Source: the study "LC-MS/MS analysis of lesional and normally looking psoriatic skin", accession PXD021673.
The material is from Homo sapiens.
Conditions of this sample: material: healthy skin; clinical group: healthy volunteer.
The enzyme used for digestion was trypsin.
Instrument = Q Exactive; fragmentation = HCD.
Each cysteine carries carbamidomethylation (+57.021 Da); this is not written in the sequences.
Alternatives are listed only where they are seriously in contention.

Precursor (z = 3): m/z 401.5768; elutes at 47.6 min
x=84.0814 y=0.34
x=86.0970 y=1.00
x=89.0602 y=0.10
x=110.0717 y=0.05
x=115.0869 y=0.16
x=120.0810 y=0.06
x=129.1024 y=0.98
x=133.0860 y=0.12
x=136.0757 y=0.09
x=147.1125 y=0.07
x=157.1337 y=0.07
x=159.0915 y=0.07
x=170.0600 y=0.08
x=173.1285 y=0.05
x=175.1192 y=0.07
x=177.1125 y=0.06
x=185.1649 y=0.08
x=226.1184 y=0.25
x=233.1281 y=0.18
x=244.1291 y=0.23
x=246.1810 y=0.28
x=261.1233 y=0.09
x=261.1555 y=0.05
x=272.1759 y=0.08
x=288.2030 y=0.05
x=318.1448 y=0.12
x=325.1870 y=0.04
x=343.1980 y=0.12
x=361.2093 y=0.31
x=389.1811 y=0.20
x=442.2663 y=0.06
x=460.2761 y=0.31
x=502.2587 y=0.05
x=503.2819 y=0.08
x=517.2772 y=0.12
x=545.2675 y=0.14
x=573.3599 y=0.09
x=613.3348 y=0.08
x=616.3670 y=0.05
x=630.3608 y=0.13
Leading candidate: LKPYGALVDKV (prob. 0.90)
Explained intensity: 48% | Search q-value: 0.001 | Protein match: Collagen alpha-1(VI) chain (COL6A1, P12109) | Species: Homo sapiens | Measured neutral mass: 1201.709 Da | Cleavage: one end was not made by the enzyme
Peak assignments: 246.18 -> y2 | 361.21 -> y3 | 460.28 -> y4 | 573.36 -> y5 | 630.36 -> b6 | 343.20 -> y3-H2O | 442.27 -> y4-H2O | 613.33 -> b6-NH3 | 318.14 -> internal PYG | 389.18 -> internal PYGA | 84.08 -> imm. K-NH3 | 86.10 -> imm. L/I | 136.08 -> imm. Y